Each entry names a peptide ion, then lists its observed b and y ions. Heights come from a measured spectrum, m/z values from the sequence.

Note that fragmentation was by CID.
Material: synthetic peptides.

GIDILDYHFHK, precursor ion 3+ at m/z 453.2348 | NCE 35
142.589 7 y2++
171.113 6 b2
286.140 2 b3
366.185 3 y5++
399.224 2 b4
423.698 2 y6++
480.240 9 y7++
536.782 5 y8++
537.766 4 b9++
594.296 100 y9++

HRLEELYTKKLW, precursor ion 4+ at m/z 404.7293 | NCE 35
136.422 9 b3+++
147.587 2 b2++
205.097 9 y1
260.145 1 b6+++
268.651 7 b4++
280.166 1 y6+++
287.689 2 y4++
294.167 2 b2
318.181 3 y2
333.172 20 b5++
338.213 6 y5++
348.182 1 b8+++
389.714 49 b6++
419.745 2 y6++
433.579 20 b10+++
446.276 9 y3
471.246 100 b7++
476.287 6 y7++
493.617 9 y11+++
521.769 6 b8++
536.294 2 b4
540.808 2 y8++
574.371 9 y4
585.817 2 b9++
649.864 3 b10++
661.871 3 y10++
665.337 7 b5
675.419 5 y5
778.421 6 b6

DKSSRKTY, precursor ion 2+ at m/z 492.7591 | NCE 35
182.081 4 y1
244.129 7 b2
283.129 3 y2
331.161 2 b3
351.698 4 b6++
371.198 6 y6++
402.222 19 b7++
411.224 14 y3
418.193 2 b4
435.246 100 y7++
567.325 2 y4
574.294 2 b5
654.357 9 y5
702.389 8 b6
741.389 36 y6